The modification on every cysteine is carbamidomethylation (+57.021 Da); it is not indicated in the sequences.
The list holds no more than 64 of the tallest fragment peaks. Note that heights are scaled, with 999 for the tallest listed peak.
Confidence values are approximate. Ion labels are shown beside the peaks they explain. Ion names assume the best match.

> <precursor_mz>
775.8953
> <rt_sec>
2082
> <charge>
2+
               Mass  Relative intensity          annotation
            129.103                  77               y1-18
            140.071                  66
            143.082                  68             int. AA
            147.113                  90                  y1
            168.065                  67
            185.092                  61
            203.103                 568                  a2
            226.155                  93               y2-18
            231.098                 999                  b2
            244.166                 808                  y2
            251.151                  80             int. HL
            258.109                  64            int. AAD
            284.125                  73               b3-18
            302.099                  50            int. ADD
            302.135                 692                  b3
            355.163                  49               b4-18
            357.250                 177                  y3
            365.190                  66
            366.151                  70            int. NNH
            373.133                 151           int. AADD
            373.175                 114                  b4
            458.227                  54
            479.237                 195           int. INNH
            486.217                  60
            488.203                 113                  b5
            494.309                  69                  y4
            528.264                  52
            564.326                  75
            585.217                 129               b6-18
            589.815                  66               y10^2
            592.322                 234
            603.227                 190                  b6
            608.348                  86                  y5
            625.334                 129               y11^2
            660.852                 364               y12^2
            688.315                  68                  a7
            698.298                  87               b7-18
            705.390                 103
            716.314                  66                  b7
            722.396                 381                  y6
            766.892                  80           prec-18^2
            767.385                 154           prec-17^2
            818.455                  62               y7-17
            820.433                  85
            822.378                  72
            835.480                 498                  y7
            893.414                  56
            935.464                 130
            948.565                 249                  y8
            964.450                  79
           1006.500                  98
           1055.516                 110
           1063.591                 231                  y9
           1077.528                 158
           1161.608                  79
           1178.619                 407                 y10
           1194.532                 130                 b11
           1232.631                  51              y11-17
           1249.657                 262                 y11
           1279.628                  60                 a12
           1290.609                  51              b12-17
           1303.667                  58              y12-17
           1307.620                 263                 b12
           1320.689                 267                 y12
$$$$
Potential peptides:
* TEAADDIINNHLPK, probability 0.99
Mods: none
Formula: C66H107N19O24
Calculated mass: 1549.7736 Da
Precursor error: +1.6 ppm
Matched intensity: 84%
Protein: Probable imidazolonepropionase (AMDHD1, Q96NU7)
Species: Homo sapiens
Stretches of unproven order: T1-E2

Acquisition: The sample was sourced from Homo sapiens. Fragmentation used: HCD.